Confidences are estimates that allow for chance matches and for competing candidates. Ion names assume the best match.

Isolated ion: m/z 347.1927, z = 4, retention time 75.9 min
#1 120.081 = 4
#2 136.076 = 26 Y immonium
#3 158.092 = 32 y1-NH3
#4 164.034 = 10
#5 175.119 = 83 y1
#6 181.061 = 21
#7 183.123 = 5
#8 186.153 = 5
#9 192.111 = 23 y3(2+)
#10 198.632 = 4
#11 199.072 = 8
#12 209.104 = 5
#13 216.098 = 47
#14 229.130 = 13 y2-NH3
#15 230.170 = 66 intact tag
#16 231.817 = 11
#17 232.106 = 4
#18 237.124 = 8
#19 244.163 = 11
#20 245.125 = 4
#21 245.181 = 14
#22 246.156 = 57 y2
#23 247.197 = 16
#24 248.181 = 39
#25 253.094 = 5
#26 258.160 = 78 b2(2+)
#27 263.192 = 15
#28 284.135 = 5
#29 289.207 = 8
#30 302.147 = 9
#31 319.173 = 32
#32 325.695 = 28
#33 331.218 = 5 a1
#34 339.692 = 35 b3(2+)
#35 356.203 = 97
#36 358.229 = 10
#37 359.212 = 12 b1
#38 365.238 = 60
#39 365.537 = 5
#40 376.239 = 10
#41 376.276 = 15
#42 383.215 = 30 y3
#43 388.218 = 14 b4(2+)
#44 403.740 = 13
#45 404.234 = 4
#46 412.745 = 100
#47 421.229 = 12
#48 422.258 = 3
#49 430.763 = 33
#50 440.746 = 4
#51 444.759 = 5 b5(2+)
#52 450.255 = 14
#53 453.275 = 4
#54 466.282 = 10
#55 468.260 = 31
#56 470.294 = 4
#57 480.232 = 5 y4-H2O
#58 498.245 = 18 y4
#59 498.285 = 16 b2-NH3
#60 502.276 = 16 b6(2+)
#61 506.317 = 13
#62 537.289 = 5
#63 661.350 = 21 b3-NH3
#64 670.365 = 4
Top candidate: [+229.1629]-ERYPLDHAR
Reliability: 99%
Chemical formula: C58[13C]4H97N18[15N]O17 | Calculated monoisotopic mass: 1384.7414 Da | Precursor error: +0.2 ppm | Explained intensity: 42% | Bond coverage: 8 of 8 | Taxon: Homo sapiens

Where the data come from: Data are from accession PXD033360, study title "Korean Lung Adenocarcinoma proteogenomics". The sample was prepared from Homo sapiens. Cryo-pulverized tissue lysed in 8 M urea, reduced, alkylated, LysC/trypsin digested, TMT 10-plex labelled, high-pH reversed-phase fractionated (24 fractions), nanoLC C18 50 cm, 180 min gradient, Q Exactive DDA HCD. Conditions of this sample: material: lung tissue; clinical group: never-smoker lung adenocarcinoma without EGFR or ALK alteration; extract: tryptic peptides, high-pH reversed-phase fraction, global proteome; fraction: 23. The proteins underwent trypsin digestion. The spectra come from Q Exactive, and fragmentation was by HCD.